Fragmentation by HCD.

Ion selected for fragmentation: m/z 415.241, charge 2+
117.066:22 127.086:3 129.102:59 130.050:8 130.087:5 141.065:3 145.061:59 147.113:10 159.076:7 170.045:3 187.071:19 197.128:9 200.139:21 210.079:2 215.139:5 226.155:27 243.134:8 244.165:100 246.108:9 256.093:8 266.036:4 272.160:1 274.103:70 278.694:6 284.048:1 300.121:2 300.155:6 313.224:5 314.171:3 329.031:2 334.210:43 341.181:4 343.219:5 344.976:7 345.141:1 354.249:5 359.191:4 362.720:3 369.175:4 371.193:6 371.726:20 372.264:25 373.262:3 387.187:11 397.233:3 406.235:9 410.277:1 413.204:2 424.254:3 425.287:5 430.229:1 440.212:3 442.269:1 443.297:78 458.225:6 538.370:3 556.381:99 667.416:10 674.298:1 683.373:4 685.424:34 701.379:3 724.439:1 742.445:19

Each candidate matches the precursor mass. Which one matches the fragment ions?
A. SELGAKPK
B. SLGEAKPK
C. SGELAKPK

Answer: C (SGELAKPK).

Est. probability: 0.99
Fragment ions:
- 147.113: y1
- 244.165: y2
- 372.264: y3
- 443.297: y4
- 556.381: y5
- 278.694: y5^2
- 685.424: y6
- 343.219: y6^2
- 742.445: y7
- 371.726: y7^2
- 145.061: b2
- 274.103: b3
- 387.187: b4
- 458.225: b5
- 683.373: b7
- 129.102: y1-18
- 130.087: y1-17
- 226.155: y2-18
- 354.249: y3-18
- 425.287: y4-18
- 667.416: y6-18
- 334.210: y6-18^2
- 724.439: y7-18
- 362.720: y7-18^2
- 256.093: b3-18
- 369.175: b4-18
- 440.212: b5-18
- 117.066: a2
- 246.108: a3
- 359.191: a4
- 430.229: a5
- 406.235: precursor-18^2
- 159.076: int GE-28
- 187.071: int GE
- 200.139: int AK
- 215.139: int EL-28
- 243.134: int EL
- 300.155: int GEL
- 313.224: int LAK
- 314.171: int ELA
- 371.193: int GELA
- 410.277: int LAKP
- 442.269: int ELAK